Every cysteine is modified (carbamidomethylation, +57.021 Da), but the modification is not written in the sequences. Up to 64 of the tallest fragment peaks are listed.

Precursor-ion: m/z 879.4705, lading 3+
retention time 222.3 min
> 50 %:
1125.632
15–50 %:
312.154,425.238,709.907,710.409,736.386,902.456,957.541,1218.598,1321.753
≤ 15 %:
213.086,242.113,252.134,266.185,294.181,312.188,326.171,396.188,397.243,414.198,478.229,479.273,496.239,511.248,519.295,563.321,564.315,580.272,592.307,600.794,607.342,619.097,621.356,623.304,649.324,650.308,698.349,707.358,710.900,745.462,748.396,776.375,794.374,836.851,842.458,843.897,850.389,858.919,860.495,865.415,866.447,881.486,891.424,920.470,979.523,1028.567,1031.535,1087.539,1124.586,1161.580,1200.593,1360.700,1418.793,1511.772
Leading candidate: IPDVPVDPSPGSGPPVPAPDLLMQIK, probability 98%
PTMs: none; Molecular formula: C120H194N28O36S; Calculated mass: 2635.3931 Da; Precursor mass error: -1.3 ppm; Matched intensity: 75%; Taxon: Homo sapiens; Precursor neutral mass: 2635.390 Da
Peak labels: 213.086 -> internal-PD, 242.113 -> internal-SPG, 252.134 -> internal-GPP, 294.181 -> internal-PPV, 312.154 -> internal-PDV, 326.171 -> b3, 396.188 -> internal-PGSGP, 397.243 -> a4, 425.238 -> b4, 479.273 -> y8(2+), 496.239 -> internal-PVDPS, 519.295 -> y4, 563.321 -> y10(2+), 607.342 -> internal-PAPDLL, 621.356 -> b6, 623.304 -> internal-PDVPVD, 698.349 -> internal-PDLLMQ, 709.907 -> y13(2+), 710.409 -> y13(2+)+i, 736.386 -> b7, 745.462 -> y6, 860.495 -> y7, 902.456 -> b9-18, 920.470 -> b9, 957.541 -> y8, 1125.632 -> y10, 1161.580 -> b12, 1200.593 -> b13-18, 1218.598 -> b13, 1321.753 -> y12, 1418.793 -> y13, 1511.772 -> b16

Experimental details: Sample from Homo sapiens. Recorded for this sample: strain: K562; treatment: none (nuclear proteome); extract: nuclear extract, FASP digest; method: label-free, SAX fractionation; fraction: SAX pH 6. Enzyme: trypsin. Frag. method: HCD.